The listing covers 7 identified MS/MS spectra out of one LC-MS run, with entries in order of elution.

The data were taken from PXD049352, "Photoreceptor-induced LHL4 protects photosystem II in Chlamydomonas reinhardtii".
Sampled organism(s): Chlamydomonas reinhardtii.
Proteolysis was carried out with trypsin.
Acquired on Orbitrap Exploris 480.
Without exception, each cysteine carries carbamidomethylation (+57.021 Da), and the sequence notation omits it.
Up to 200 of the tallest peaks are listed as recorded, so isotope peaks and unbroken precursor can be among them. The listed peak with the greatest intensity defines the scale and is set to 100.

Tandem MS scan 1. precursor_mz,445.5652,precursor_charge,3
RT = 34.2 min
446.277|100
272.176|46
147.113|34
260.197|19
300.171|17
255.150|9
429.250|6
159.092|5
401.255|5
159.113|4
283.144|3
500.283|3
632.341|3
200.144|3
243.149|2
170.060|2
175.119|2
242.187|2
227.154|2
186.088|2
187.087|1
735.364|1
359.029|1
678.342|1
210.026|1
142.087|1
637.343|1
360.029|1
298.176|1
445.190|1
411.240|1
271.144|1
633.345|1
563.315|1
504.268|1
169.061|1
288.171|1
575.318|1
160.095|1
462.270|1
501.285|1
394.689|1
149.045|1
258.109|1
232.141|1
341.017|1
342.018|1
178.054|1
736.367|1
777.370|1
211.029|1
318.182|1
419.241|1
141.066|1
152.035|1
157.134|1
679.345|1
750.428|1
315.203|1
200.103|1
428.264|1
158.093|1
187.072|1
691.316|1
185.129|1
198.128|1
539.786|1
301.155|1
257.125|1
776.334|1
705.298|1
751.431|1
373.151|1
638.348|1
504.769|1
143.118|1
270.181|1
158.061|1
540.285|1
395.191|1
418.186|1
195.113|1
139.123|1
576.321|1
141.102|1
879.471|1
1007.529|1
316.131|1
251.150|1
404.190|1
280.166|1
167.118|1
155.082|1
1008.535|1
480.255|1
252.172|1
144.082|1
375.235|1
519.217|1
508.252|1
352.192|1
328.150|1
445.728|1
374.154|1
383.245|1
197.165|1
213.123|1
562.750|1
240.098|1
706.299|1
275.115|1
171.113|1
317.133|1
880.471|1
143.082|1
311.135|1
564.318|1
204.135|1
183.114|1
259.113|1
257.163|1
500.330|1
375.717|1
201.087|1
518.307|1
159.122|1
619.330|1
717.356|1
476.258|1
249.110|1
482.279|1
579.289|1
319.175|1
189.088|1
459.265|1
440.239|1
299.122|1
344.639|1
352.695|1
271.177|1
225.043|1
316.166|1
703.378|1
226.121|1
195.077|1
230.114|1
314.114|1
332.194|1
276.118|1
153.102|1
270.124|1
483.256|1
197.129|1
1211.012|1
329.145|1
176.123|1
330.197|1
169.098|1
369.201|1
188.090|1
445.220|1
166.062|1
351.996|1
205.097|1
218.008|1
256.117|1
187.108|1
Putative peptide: GQAAGAELHPLDR
Confidence in the match: 90%
Lower-ranked matches: none found
Formula: C56H91N19O19
Calculated monoisotopic mass: 1333.6739 Da
Order not fixed by the main ion series: G1-Q2, G5-A6, P10-D12
Marked peaks: a2 at 158.09 | b2-NH3 at 169.06 | y1 at 175.12 | y1+i at 176.12 | b2 at 186.09 | b3-NH3 at 240.10 | b3 at 257.13 | b4-NH3 at 311.14 | y5(2+) at 319.18 | y6(2+) at 375.72 | y7(2+) at 440.24 | y4-NH3 at 483.26 | y4 at 500.28 | y4+i at 501.29 | y9(2+) at 504.27 | y9(2+)+i at 504.77 | y10(2+) at 539.79 | y10(2+)+i at 540.29 | y5-H2O at 619.33 | y5 at 637.34 | y5+i at 638.35 | y6 at 750.43 | y6+i at 751.43 | y7 at 879.47 | y7+i at 880.47 | y9 at 1007.53 | y9+i at 1008.54

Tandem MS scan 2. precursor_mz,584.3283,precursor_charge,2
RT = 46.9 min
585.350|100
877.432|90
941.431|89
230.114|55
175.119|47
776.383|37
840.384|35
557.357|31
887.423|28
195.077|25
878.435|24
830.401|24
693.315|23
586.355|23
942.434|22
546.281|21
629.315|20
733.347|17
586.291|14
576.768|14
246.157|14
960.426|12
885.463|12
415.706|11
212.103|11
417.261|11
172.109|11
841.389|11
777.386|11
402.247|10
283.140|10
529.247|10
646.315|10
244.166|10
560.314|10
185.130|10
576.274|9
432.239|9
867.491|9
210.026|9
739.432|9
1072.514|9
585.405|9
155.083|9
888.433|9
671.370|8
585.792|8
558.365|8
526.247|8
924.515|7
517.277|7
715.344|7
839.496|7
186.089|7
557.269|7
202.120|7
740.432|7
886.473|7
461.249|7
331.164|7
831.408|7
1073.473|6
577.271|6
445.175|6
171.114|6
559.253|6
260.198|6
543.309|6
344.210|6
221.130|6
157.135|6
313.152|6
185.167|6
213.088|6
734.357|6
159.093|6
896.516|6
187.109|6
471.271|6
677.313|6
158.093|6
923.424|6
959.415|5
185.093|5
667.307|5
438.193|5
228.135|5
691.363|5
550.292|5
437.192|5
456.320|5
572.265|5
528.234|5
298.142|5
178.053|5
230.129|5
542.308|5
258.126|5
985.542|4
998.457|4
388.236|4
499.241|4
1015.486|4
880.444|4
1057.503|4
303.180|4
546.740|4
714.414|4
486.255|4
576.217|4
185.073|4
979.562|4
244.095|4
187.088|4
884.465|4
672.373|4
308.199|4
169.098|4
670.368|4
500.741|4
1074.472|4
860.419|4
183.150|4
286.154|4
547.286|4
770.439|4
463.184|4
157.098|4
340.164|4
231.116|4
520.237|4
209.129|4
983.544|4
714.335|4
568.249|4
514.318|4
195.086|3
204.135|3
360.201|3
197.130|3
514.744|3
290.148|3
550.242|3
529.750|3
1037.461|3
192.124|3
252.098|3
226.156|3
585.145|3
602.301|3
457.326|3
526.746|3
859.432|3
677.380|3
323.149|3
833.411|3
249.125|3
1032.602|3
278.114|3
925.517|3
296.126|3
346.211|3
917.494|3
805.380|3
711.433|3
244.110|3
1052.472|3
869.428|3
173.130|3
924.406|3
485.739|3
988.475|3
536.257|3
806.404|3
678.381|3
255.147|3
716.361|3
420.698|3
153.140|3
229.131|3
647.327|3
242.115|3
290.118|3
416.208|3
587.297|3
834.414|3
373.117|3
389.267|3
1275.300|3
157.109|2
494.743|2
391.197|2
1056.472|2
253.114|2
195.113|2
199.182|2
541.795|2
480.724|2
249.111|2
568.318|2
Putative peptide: LAVDVQAPAGAR
Confidence in the match: 90%
Lower-ranked matches: none found
Formula: C50H86N16O16
Calculated monoisotopic mass: 1166.6408 Da
Order not fixed by the main ion series: L1-A2, D4-V5, P8-A9
Marked peaks: y1-H2O at 157.11 | a2 at 157.14 | y1-NH3 at 158.09 | y1 at 175.12 | b2 at 185.13 | y2-NH3 at 229.13 | y2 at 246.16 | y3-NH3 at 286.15 | y3 at 303.18 | y5 at 471.27 | y6 at 542.31 | y7 at 670.37 | y9 at 884.47
Probable second peptide in the scan: RFLPAPGQGPSEDVQR (3+), giving y3 at 402.25 | b3 at 417.26 | b4 at 514.32 | y4 at 517.28 | b5 at 585.35 | y5 at 646.32 | y6 at 733.35 | b7 at 739.43 | y7 at 830.40 | b8 at 867.49 | y8 at 887.42 | b9 at 924.52 | y9 at 1015.49 | y10 at 1072.51

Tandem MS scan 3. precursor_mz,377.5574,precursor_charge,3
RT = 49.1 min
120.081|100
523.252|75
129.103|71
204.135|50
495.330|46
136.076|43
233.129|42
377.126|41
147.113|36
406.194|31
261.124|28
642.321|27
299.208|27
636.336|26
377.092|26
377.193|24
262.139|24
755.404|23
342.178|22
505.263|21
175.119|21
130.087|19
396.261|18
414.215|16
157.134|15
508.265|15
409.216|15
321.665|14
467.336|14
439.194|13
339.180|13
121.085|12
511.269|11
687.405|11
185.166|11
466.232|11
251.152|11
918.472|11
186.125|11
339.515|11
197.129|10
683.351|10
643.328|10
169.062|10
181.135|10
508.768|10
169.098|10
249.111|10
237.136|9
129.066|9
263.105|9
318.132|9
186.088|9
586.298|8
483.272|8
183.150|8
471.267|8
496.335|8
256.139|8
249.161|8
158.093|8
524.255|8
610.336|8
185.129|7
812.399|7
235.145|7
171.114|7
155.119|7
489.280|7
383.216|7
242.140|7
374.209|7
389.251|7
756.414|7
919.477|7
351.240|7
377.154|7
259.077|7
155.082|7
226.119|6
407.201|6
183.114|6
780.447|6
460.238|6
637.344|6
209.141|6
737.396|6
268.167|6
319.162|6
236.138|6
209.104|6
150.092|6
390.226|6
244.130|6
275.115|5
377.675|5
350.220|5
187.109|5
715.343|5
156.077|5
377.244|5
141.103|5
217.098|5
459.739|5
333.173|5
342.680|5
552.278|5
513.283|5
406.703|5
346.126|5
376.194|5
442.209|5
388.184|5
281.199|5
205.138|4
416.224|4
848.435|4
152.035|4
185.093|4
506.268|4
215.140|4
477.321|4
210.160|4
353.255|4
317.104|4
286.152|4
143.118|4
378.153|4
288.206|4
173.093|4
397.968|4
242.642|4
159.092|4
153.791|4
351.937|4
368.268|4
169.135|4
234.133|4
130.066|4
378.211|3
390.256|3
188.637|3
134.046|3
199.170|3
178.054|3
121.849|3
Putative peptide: KVAPVLGGFDK
Confidence in the match: 99%
Lower-ranked matches: none found
Formula: C53H87N13O14
Calculated monoisotopic mass: 1129.6495 Da
Order not fixed by the main ion series: K1-A3, G8-F9
Marked peaks: imm F at 120.08 | imm F+i at 121.09 | y1-H2O at 129.10 | y1-NH3 at 130.09 | b3-H2O(2+) at 141.10 | y1 at 147.11 | b2-H2O at 210.16 | y2-H2O at 244.13 | y2 at 262.14 | int(VAP) at 268.17 | b3-H2O at 281.20 | b3 at 299.21 | a4 at 368.27 | b4 at 396.26 | y4 at 466.23 | a5 at 467.34 | b5-H2O at 477.32 | b5 at 495.33 | b5+i at 496.34 | y5 at 523.25 | y5+i at 524.26 | y6 at 636.34 | y6+i at 637.34
Probable second peptide in the scan: LPYLHVSDGK (3+), giving y2 at 204.14 | y3 at 319.16 | b3 at 374.21 | y4 at 406.19 | y5 at 505.26 | y6 at 642.32 | y7 at 755.40 | y8 at 918.47

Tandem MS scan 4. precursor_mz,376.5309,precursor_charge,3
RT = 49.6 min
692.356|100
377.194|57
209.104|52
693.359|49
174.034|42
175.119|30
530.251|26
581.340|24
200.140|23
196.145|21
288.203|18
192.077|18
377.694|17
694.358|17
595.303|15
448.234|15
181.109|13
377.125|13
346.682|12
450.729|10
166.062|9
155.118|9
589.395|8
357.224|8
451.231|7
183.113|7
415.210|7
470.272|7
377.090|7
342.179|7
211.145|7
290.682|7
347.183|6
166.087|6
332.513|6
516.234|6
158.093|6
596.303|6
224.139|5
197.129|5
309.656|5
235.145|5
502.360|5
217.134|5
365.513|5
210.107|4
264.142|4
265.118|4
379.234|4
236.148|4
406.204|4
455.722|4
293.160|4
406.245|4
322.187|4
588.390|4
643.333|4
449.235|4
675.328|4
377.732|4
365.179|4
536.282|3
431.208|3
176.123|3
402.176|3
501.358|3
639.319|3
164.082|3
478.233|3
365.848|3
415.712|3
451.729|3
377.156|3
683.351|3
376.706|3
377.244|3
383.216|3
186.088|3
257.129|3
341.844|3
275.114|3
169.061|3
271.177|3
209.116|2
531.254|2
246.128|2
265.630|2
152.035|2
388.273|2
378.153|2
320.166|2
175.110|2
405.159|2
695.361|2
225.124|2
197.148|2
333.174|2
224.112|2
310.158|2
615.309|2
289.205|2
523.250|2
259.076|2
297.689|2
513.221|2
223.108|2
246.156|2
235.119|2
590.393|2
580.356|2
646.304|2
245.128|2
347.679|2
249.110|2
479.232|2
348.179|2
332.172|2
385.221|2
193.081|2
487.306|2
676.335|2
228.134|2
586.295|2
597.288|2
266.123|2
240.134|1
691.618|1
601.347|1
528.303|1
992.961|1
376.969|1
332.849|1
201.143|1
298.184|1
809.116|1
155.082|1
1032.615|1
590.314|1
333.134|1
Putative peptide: NIAHPFCLR
Confidence in the match: 99%
Lower-ranked matches: none found
Formula: C50H78N16O12S
Calculated monoisotopic mass: 1126.5706 Da
Order not fixed by the main ion series: N1-I2
Marked peaks: y1-NH3 at 158.09 | y1 at 175.12 | y1+i at 176.12 | a2 at 200.14 | a2+i at 201.14 | b2 at 228.13 | a3 at 271.18 | y2 at 288.20 | y2+i at 289.21 | int(IAH) at 322.19 | y5(2+) at 346.68 | y5(2+)+i at 347.18 | int(PFC) at 405.16 | y6(2+) at 415.21 | y6(2+)+i at 415.71 | y3-NH3 at 431.21 | y3 at 448.23 | y3+i at 449.24 | y7(2+) at 450.73 | y7(2+)+i at 451.23 | y7(2+)+2i at 451.73 | y4 at 595.30 | y4+i at 596.30 | y5-NH3 at 675.33 | y5-NH3+i at 676.34 | y5 at 692.36 | y5+i at 693.36 | y5+2i at 694.36 | y5+3i at 695.36

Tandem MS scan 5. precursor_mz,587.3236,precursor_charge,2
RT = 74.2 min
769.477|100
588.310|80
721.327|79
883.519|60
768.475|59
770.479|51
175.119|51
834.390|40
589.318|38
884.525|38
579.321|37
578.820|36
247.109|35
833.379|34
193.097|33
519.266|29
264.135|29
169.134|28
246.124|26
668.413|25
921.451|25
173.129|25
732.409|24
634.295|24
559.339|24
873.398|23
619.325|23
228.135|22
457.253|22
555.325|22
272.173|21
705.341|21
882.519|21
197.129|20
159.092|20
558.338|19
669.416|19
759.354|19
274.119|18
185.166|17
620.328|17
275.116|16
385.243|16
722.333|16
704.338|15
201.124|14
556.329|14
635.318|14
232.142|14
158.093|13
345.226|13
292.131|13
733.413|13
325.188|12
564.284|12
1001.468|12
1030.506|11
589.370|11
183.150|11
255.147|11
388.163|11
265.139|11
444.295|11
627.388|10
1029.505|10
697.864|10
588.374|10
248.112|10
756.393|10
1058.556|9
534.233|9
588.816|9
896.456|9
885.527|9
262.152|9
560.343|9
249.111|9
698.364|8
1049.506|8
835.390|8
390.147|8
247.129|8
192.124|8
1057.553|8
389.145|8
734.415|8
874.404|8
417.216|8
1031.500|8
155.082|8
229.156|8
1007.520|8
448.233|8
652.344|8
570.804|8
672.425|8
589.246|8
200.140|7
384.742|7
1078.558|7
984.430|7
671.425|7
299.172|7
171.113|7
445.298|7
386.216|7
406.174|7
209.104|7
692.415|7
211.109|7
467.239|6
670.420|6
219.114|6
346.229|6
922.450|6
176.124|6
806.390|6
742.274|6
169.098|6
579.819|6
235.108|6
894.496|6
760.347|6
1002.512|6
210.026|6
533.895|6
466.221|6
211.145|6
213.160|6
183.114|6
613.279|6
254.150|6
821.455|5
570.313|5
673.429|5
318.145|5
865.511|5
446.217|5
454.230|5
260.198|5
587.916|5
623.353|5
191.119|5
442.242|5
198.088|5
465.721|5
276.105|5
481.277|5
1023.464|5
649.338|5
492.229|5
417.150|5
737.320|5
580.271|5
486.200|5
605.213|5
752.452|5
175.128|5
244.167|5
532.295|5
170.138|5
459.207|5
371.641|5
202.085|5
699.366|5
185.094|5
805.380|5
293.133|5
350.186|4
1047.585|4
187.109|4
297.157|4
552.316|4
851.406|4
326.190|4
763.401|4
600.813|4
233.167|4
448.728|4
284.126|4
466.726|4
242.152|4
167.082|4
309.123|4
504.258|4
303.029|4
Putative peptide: QYNPLNVLGR
Confidence in the match: 99%
Lower-ranked matches: none found
Formula: C52H84N16O15
Calculated monoisotopic mass: 1172.6302 Da
Order not fixed by the main ion series: Q1-Y2
Marked peaks: y1-NH3 at 158.09 | y1 at 175.12 | y1+i at 176.12 | y2 at 232.14 | a2 at 264.14 | a2+i at 265.14 | b2-H2O at 274.12 | b2 at 292.13 | b2+i at 293.13 | y3 at 345.23 | y3+i at 346.23 | y7(2+) at 384.74 | b3-H2O at 388.16 | b3-NH3 at 389.15 | b3 at 406.17 | y4 at 444.30 | y4+i at 445.30 | b4-NH3 at 486.20 | y5 at 558.34 | y6 at 671.43 | y7 at 768.48 | y8 at 882.52

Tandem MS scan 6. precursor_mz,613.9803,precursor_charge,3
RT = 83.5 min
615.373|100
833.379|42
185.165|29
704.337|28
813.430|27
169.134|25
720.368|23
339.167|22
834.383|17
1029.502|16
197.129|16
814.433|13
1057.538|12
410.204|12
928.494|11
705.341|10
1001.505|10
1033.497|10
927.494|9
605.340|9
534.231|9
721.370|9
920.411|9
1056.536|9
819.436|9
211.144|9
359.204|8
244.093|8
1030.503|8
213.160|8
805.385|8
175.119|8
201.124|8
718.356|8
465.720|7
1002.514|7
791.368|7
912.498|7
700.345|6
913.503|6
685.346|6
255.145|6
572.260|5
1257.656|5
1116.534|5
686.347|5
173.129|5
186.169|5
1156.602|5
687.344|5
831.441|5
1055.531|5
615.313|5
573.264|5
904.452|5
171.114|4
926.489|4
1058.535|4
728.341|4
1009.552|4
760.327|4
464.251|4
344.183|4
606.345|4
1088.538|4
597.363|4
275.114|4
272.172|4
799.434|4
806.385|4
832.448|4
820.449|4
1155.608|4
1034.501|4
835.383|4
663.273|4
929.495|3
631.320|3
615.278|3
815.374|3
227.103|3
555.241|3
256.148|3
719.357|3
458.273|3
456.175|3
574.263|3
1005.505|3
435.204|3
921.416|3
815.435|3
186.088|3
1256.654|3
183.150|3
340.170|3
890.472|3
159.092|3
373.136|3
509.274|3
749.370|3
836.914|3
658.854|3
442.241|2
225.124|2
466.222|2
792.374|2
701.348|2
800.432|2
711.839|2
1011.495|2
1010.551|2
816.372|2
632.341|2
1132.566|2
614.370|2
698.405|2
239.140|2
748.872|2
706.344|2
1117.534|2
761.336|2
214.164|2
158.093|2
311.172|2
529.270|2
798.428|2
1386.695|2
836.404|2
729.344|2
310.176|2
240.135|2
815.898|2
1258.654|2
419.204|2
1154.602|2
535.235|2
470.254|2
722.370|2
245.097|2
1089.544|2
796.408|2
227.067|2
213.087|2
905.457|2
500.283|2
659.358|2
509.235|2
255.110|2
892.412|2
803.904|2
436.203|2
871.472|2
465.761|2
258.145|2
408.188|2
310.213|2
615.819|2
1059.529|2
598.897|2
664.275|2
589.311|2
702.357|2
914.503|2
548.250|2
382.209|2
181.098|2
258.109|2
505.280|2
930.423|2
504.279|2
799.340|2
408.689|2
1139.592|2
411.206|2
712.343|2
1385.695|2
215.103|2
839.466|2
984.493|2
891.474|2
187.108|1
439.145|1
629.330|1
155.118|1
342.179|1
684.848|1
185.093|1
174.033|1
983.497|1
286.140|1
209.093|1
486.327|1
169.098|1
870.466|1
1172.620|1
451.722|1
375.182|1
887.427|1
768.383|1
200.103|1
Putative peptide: LVDQETVEGAILHMER
Confidence in the match: 90%
Lower-ranked matches: none found
Formula: C78H130N22O27S
Calculated monoisotopic mass: 1838.9196 Da
Order not fixed by the main ion series: L1-V2, D3-T6, G9-A10, M14-E15
Marked peaks: y1-NH3 at 158.09 | y1 at 175.12 | a2 at 185.17 | a2+i at 186.17 | b2 at 213.16 | b2+i at 214.16 | b3-H2O at 310.18 | y3 at 435.20 | y3+i at 436.20 | y4-NH3 at 555.24 | y4 at 572.26 | y5 at 685.35 | b7-NH3 at 768.38 | y6 at 798.43 | y14-H2O(2+) at 805.39 | y8 at 926.49 | y9 at 1055.53 | y10 at 1154.60

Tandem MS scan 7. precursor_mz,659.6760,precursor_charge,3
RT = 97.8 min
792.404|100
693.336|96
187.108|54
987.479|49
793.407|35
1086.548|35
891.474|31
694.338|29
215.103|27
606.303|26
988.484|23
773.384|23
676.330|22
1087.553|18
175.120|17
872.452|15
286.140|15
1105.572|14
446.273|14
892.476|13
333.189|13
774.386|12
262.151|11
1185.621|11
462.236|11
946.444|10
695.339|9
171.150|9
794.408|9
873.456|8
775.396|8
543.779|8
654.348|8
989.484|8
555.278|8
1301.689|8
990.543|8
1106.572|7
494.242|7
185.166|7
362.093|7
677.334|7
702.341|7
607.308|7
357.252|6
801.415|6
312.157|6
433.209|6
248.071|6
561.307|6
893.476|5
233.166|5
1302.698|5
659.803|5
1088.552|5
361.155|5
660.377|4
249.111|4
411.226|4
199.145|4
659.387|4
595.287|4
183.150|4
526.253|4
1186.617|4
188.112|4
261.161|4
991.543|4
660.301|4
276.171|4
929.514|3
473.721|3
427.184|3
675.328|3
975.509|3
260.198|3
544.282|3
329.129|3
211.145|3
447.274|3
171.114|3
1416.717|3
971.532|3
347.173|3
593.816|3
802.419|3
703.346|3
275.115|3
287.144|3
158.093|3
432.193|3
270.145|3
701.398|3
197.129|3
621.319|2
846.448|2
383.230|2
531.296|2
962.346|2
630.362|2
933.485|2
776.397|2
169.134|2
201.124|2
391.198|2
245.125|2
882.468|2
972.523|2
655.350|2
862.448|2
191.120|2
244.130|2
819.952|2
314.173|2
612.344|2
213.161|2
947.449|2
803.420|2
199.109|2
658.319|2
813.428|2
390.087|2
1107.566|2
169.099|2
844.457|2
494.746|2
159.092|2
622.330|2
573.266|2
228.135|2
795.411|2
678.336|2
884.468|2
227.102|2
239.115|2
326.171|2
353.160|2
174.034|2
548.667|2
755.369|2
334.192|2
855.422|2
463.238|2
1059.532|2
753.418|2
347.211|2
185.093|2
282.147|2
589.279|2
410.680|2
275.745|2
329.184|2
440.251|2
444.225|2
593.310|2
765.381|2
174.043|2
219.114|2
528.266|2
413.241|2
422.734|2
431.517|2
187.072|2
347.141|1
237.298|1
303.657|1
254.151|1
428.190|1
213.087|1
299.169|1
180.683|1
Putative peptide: DVAFKDPVDVVVSCLASR
Confidence in the match: 99%
Lower-ranked matches: none found
Formula: C86H141N23O28S
Calculated monoisotopic mass: 1976.0037 Da
Order not fixed by the main ion series: D1-V2
Marked peaks: y1-NH3 at 158.09 | int(PV-CO) at 169.13 | int(VA) at 171.11 | int(VV-CO) at 171.15 | y1 at 175.12 | int(DP-CO) at 185.09 | a2 at 187.11 | a2+i at 188.11 | int(AF-CO) at 191.12 | int(PV) at 197.13 | int(VV) at 199.15 | int(DP) at 213.09 | b2 at 215.10 | int(AF) at 219.11 | int(KD) at 244.13 | y2-NH3 at 245.13 | int(SC) at 248.07 | y2 at 262.15 | int(FK) at 276.17 | b3 at 286.14 | b3+i at 287.14 | y5(2+) at 303.66 | int(DPV) at 312.16 | int(VDV) at 314.17 | int(VSC-H2O) at 329.13 | y3 at 333.19 | y3+i at 334.19 | int(VSC) at 347.14 | y6(2+) at 347.17 | int(AFK) at 347.21 | int(SCL) at 361.16 | int(FKD) at 391.20 | int(PVDV) at 411.23 | int(VDVV) at 413.24 | int(DPVD) at 427.18 | int(DPVD)+i at 428.19 | int(SCLA) at 432.19 | b4 at 433.21 | int(KDPV) at 440.25 | y4 at 446.27 | y4+i at 447.27 | int(AFKD) at 462.24 | int(AFKD)+i at 463.24 | b9(2+) at 494.24 | b9(2+)+i at 494.75 | b10(2+) at 543.78 | b10(2+)+i at 544.28 | b5 at 561.31 | y5-NH3 at 589.28 | b11(2+) at 593.31 | y11-H2O(2+) at 593.82 | y5 at 606.30 | y5+i at 607.31 | y6-H2O at 675.33 | b6 at 676.33 | b6+i at 677.33 | b6+2i at 678.34 | y6 at 693.34 | y6+i at 694.34 | y6+2i at 695.34 | b7-H2O at 755.37 | b7 at 773.38 | b7+i at 774.39 | b7+2i at 775.40 | b7+3i at 776.40 | y7 at 792.40 | y7+i at 793.41 | y7+2i at 794.41 | y7+3i at 795.41 | a8 at 844.46 | y15(2+) at 846.45 | b8-NH3 at 855.42 | b8 at 872.45 | b8+i at 873.46 | y8 at 891.47 | y8+i at 892.48 | y8+2i at 893.48 | y9-H2O at 972.52 | b9 at 987.48 | b9+i at 988.48 | b9+2i at 989.48 | y9 at 990.54 | y9+i at 991.54 | b10 at 1086.55 | b10+i at 1087.55 | b10+2i at 1088.55 | y10 at 1105.57 | y10+i at 1106.57 | y10+2i at 1107.57 | b11 at 1185.62 | b11+i at 1186.62 | y12 at 1301.69 | y12+i at 1302.70 | y13 at 1416.72